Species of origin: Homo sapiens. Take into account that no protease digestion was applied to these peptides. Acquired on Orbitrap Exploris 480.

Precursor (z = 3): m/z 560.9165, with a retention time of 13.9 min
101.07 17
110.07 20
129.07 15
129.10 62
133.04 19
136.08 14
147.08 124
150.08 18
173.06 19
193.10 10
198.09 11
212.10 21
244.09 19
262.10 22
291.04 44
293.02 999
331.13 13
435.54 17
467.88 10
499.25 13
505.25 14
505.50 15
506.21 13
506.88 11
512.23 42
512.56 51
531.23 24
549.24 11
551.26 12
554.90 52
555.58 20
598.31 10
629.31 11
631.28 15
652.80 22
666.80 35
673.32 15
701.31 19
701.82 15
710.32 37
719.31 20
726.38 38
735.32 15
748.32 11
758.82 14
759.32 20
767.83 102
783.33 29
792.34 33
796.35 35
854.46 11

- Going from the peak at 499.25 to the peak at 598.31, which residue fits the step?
  That is a gap of 99.06, so it matches valine (V) (residue mass 99.07).

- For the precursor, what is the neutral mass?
  (m/z − 1.00728) × 3 = 1679.728 Da.

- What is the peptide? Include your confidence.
  1. PNMRVQKC(cam)SC(cam)ASDGA 99%

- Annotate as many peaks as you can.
  immonium Q: 101.07
y2-H2O+: 129.07
immonium C(cam): 133.04
y2+: 147.08
b2+: 212.10
y3-H2O+: 244.09
y3+: 262.10
y4-H2O+: 331.13
b4+: 499.25
b9++: 551.26
precursor-H2O+++: 554.90
b5+: 598.31
b10++: 631.28
b11++: 666.80
b12-H2O++: 701.31
b12-NH3++: 701.82
b12++: 710.32
b6+: 726.38
y13++: 735.32
b13-H2O++: 758.82
b13-NH3++: 759.32
b13++: 767.83
y14-H2O++: 783.33
y14++: 792.34
b14++: 796.35
b7+: 854.46

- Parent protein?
  Left-right determination factor 1 (LEFTY1, O75610), residues 344 to 358 (shared; other genes: 1).

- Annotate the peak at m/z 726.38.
  m/z 726.38, ion b6+, the first 6 residues (PNMRVQ), charge 1+.

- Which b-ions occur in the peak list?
  b2, b4, b5, b6, b7, b9, b10, b11, b12, b13 and b14.